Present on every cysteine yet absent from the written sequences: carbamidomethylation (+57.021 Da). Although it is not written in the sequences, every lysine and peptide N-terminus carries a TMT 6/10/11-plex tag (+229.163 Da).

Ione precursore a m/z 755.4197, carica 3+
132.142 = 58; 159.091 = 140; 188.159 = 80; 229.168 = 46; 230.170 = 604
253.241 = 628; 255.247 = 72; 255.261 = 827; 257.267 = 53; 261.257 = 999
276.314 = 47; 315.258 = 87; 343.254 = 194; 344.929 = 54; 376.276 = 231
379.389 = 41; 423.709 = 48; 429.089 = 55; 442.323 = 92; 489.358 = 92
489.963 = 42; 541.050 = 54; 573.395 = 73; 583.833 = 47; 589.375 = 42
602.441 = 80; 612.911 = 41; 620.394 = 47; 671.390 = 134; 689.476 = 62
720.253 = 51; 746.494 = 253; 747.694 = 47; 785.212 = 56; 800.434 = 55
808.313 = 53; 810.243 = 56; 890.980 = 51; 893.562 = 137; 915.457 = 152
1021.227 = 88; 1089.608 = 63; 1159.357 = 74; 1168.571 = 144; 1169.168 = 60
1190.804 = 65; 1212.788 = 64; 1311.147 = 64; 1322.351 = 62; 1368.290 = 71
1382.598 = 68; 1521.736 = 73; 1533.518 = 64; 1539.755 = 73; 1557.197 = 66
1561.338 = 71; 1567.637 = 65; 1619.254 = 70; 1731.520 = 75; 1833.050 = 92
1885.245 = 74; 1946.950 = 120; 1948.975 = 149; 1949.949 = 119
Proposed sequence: LVNDEDRNWFGSLIK 99%
PTMs: only the fixed ones
Formula: C97[13C]8H164N24[15N]2O29
Mass error: +0.3 ppm
Matched intensity: 31%
Bonds covered: 11 of 14
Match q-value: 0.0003
Organism: Mytilus galloprovincialis
Fragment matches: immonium W 159.091, intact tag 230.170, a_1 315.258, b_1 343.254, y_1 376.276, b_2 442.323, y_2 489.358, y_3 602.441, b_4 671.390, y_4 689.476, y_5 746.494, b_5 800.434, y_6 893.562, b_6 915.457, b_8-17 1168.571

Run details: The sample is from Mytilus galloprovincialis. Sample conditions: run type: fraction series; material: gills; mixed conditions: control, solvent control (acetone) and TDCPP 10 µg/L at 7 and 28 days; extract: high pH reversed-phase peptide fraction; fraction: fraction 6. Cleavage enzyme: trypsin. What were the spectra measured on? LTQ Orbitrap Elite.